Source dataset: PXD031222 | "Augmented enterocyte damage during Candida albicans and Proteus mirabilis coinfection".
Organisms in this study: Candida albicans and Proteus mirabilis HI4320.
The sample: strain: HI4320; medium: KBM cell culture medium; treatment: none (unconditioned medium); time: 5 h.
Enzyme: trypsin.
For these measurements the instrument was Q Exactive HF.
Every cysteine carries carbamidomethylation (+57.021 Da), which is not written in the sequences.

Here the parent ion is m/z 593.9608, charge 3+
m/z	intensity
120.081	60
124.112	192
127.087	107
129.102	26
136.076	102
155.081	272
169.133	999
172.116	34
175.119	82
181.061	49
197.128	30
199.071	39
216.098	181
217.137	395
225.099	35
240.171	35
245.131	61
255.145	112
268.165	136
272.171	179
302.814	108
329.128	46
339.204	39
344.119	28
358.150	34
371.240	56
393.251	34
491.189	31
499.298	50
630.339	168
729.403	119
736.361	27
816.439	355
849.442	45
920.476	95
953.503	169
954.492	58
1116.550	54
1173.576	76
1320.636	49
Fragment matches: 175.119 = y1 +R; 272.171 = y2 +P; 371.240 = y3 +V; 499.298 = y4 +Q; 630.339 = y5 +M; 729.403 = y6 +V; 816.439 = y7 +S; 953.503 = y8 +H; 1116.550 = y9 +Y; 1173.576 = y10 +G; 1320.636 = y11 +F; 245.131 = b2 +LM; 255.145 = y2-NH3; 217.137 = a2; 169.133 = internal-VP-CO; 197.128 = internal-VP; 216.098 = internal-SQ; 225.099 = internal-HS; 358.150 = internal-GYH; 120.081 = immonium F; 136.076 = immonium Y
Likeliest peptide: LMSQFGYHSVMQVPR
Probability: 0.99
Modified residues: none; Precursor mass error: +0.5 ppm; Share of listed intensity explained: 71%; Backbone bonds with an ion: 12 of 14; Source protein: Large ribosomal subunit protein uL5 (rplE, B4F1J6); Position in protein: 16-30; Taxon: Proteus mirabilis; Stretches of unproven order: L1-M2, S3-Q4